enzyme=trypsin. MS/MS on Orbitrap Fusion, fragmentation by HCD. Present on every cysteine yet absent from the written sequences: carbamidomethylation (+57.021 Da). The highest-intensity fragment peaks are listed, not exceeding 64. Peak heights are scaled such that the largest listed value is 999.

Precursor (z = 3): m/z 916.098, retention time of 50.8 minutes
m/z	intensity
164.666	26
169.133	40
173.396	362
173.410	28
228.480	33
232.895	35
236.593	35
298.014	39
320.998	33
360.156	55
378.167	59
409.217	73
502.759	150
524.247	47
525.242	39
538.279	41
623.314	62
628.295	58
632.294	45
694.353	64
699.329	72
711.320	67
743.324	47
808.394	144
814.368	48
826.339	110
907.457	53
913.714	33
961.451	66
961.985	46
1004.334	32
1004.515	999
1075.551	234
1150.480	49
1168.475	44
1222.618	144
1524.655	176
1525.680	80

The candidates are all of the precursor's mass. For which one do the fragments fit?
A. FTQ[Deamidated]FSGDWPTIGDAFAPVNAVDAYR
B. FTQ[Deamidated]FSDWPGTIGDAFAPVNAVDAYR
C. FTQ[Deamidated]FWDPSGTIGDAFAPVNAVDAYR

Candidate C.

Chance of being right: 95%
Fragment matches:
y3 +AYR	409.217
y4 +D	524.247
y5 +V	623.314
y6 +A	694.353
y7 +N	808.394
y8 +V	907.457
y9 +P	1004.515
y9++	502.759
y10 +A	1075.551
y10++	538.279
y11 +F	1222.618
b3 +FTQ[Deamidated]	378.167
b4 +F	525.242
b5 +W	711.320
b6 +D	826.339
b10	1168.475
b14	1524.655
b3-H2O	360.156
b10-H2O	1150.480